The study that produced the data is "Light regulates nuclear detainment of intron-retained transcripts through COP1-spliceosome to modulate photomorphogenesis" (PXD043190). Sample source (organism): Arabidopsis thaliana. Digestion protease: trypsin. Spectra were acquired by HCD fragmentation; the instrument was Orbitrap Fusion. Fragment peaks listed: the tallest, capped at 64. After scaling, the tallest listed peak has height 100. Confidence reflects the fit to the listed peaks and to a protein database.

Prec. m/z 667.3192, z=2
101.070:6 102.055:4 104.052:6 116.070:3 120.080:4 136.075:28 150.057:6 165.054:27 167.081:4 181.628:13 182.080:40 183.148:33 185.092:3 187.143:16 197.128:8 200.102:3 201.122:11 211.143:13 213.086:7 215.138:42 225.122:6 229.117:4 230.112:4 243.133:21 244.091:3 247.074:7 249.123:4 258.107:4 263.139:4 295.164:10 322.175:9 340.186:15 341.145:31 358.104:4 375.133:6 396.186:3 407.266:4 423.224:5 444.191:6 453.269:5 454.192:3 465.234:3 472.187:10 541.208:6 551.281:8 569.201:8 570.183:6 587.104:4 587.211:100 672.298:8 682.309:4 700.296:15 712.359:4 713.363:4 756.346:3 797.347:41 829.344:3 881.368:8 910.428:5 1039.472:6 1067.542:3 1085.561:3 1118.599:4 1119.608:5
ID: EIPIPDQMDIY [very high]
Modified residues: none | Calculated mass: 1332.6272 Da | Bond coverage: 5 of 10 | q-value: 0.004 | From protein: ABC transporter F family member 1 (ABCF1, Q9FJH6) | Position in protein: 118-128 | Measured neutral mass: 1332.624 Da | Residues whose order the peaks leave open: E1-I2, P5-D9
Matched peaks: 101.070 [imm Q] | 102.055 [a1] | 104.052 [imm M] | 136.075 [imm Y] | 182.080 [y1] | 215.138 [a2] | 225.122 [b2-H2O] | 243.133 [b2] | 295.164 [y2] | 322.175 [b3-H2O] | 340.186 [b3] | 341.145 [internal-PDQ] | 375.133 [internal-DQM] | 423.224 [internal-PIPD] | 453.269 [b4] | 472.187 [internal-PDQM] | 551.281 [internal-PIPDQ] | 587.211 [internal-PDQMD] | 700.296 [internal-PDQMDI] | 881.368 [y7] | 1039.472 [b9]